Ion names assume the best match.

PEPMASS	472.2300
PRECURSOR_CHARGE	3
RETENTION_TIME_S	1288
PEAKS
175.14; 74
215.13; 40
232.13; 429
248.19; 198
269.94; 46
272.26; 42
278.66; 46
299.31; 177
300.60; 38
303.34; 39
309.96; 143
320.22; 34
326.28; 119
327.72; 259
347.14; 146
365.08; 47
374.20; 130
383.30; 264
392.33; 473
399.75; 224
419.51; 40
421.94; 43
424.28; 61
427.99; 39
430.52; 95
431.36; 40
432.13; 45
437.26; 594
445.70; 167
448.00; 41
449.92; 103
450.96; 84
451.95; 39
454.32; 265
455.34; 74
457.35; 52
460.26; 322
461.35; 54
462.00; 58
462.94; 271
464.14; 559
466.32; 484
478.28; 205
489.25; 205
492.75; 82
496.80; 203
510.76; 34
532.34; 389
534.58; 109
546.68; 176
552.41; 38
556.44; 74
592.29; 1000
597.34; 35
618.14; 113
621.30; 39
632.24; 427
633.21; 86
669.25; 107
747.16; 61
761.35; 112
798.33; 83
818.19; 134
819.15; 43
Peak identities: 175.14 y1 | 232.13 y2 | 347.14 y3 | 460.26 y4 | 597.34 y5 | 299.31 y5++ | 327.72 y6++ | 392.33 y7++ | 449.92 y8++ | 632.24 b4 | 761.35 b5 | 478.28 b7++ | 592.29 b9++ | 215.13 y2-NH3 | 383.30 y7-H2O++ | 489.25 a3 | 466.32 precursor-H2O+++ | 461.35 y4 iso1 | 633.21 b4 iso1
Putative IDs:
  [+229.1629]-EASDEGHLDGR (0.99)
Molecular formula: C54[13C]4H92N17[15N]O23; Calculated mass: 1413.6687 Da; Mass error: -0.4 ppm; Neutral mass: 1413.668 Da; Stretches of unproven order: E1-S3

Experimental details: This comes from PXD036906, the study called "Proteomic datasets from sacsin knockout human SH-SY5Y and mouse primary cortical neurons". Taxonomy: Mus musculus. Peptides were generated by digestion with trypsin. Fragmentation mode: CID. MS2 resolution: low (0.5 m/z tolerance).